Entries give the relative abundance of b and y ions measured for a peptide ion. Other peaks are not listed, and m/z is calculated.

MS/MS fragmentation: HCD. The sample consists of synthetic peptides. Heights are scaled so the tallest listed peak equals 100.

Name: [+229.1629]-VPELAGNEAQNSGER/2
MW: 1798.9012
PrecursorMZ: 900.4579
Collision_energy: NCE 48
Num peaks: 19
175.12 79 y1
304.16 7 y2
329.24 100 b1
361.18 18 y3
426.29 3 b2
448.22 19 y4
555.33 33 b3
562.26 9 y5
668.42 13 b4
690.32 7 y6
739.46 6 b5
761.35 26 y7
796.48 8 b6
890.40 4 y8
1004.44 5 y9
1061.46 8 y10
1132.50 11 y11
1245.58 6 y12
1471.68 9 y14

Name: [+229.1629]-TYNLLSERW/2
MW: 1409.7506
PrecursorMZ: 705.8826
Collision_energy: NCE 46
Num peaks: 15
205.10 4 y1
331.22 25 b1
361.20 12 y2
490.24 2 y3
494.28 30 b2
577.27 3 y4
603.84 1 b8 2+
608.32 100 b3
690.36 4 y5
721.41 35 b4
803.44 2 y6
834.49 8 b5
917.48 2 y7
921.52 3 b6
1080.55 2 y8

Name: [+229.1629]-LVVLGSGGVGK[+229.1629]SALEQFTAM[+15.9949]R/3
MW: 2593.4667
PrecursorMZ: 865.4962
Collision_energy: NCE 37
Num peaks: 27
175.12 32 y1
343.25 100 b1
442.32 98 b2
541.39 76 b3
641.31 1 y5
654.48 35 b4
711.50 16 b5
713.46 12 b11 2+
756.98 9 b12 2+
769.37 2 y6
792.50 14 b13 2+
798.53 9 b6
849.04 12 b14 2+
855.55 6 b7
912.57 15 b8
913.56 23 b15 2+
971.01 2 y17 2+
977.59 14 b16 2+
1011.64 8 b9
1027.55 2 y18 2+
1051.12 5 b17 2+
1068.66 3 b10
1077.08 2 y19 2+
1101.65 4 b18 2+
1126.62 2 y20 2+
1137.17 2 b19 2+
1210.68 1 b20 2+

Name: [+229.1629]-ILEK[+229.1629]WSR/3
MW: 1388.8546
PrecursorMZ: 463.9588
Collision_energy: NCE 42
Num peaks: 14
175.12 100 y1
262.15 18 y2
343.25 63 b1
403.25 24 y4 2+
448.23 15 y3
456.34 36 b2
467.77 8 y5 2+
471.82 80 b4 2+
524.31 29 y6 2+
564.86 10 b5 2+
585.38 38 b3
805.49 2 y4
934.53 3 y5
1047.61 6 y6

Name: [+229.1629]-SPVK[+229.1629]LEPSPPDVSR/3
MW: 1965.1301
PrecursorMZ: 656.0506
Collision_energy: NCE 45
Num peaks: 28
175.12 66 y1
262.15 13 y2
287.15 2 y5 2+
317.20 58 b1
335.68 5 y6 2+
361.22 100 y3
414.26 3 b2
435.79 43 b4 2+
476.25 7 y4
492.34 23 b5 2+
556.86 43 b6 2+
573.30 16 y5
605.38 8 b7 2+
648.90 13 b8 2+
670.35 39 y6
727.41 3 y11 2+
757.38 9 y7
776.95 2 y12 2+
803.47 2 b11 2+
825.47 7 y13 2+
854.44 87 y8
870.58 8 b4
896.52 2 b13 2+
983.48 11 y9
983.67 2 b5
1096.56 14 y10
1112.71 6 b6
1453.82 1 y11